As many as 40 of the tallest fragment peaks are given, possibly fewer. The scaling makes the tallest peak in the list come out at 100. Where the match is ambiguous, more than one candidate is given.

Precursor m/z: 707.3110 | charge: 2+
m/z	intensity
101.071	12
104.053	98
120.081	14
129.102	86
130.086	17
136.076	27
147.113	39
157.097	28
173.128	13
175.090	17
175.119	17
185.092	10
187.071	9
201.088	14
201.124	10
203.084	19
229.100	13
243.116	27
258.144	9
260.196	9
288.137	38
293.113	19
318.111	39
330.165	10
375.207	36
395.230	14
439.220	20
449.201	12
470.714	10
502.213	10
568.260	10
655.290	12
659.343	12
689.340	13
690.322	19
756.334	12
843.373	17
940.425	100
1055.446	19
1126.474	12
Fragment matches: 147.113 is y1; 439.220 is y3; 568.260 is y4; 655.290 is y5; 756.334 is y6; 843.373 is y7; 940.425 is y8; 470.714 is y8^2; 1055.446 is y9; 1126.474 is y10; 157.097 is b2; 288.137 is b3; 130.086 is y1-17; 258.144 is y2-18; 129.102 is a2; 175.090 is int(MA-28); 185.092 is int(PS); 187.071 is int(AD); 203.084 is int(MA); 293.113 is int(EY); 318.111 is int(MAD); 502.213 is int(PSTSE); 104.053 is immonium M; 136.076 is immonium Y
Rank 1: GVMADPSTSEYEK
P(correct): 99%
Mods: none
Calculated mass: 1412.6130 Da
Precursor error: -3.9 ppm
Cleavages seen: 10 of 12
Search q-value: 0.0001
Precursor neutral mass: 1412.607 Da
Stretches of unproven order: G1-V2, Y11-E12

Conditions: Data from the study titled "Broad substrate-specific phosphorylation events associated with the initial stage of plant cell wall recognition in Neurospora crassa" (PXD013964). Sample species: Neurospora crassa. Sample details: strain: FGSC 2489; genotype: wild type; medium: Vogel's salts, pre-grown on 2% sucrose; treatment: glucomannodextrins; dose: 2 mM; time: 2 minute. Peptides were generated by digestion with trypsin. These spectra were measured on Q Exactive.